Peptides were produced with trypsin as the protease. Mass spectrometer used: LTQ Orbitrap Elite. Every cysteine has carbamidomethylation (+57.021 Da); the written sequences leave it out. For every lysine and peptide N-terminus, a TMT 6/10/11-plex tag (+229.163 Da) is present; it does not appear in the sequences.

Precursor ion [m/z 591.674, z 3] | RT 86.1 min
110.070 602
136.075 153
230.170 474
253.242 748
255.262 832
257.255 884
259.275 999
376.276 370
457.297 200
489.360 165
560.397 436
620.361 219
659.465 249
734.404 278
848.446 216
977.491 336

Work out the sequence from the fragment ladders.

Precursor m/z 591.674, charge 3+, neutral mass 1772.000 Da.

From a start of water plus a proton (19.018), the y ions read from the C-terminal end:
y1 376.276: +357.258 = K(+229.16)
y2 489.360: +113.084 = L/I
y3 560.397: +71.037 = A
y4 659.465: +99.068 = V
Going from the last y ion to the whole peptide (MH+): 1113.54 = an unassigned stretch

b series, N-terminal residue first, counted from a proton (1.007):
b2 457.297: +456.290 = a mass that would fit A + R, or L/I + N, or Q + V, after taking off the terminal +229.16
b3 620.361: +163.064 = Y
b4 734.404: +114.043 = N
b5 848.446: +114.042 = N
b6 977.491: +129.045 = E

Across the two ladders, b 977.491 to the complement of y 659.465: 137.06 = H

Result: [gap 456.290]YNNEHVALK, incomplete where a mass is shown. Read L as L or I.

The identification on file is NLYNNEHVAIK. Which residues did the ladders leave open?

- [TMT6plex]-NL: calculated 456.290, observed 456.290
Whole peptide: calculated 1771.999 Da, measured 1772.000.

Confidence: high, 99%
Ions assigned: 110.07: imm(H), 136.08: imm(Y), 230.17: cleaved tag, 376.28: y1, 457.30: b2, 489.36: y2, 560.40: y3, 620.36: b3, 659.47: y4, 734.40: b4, 848.45: b5, 977.49: b6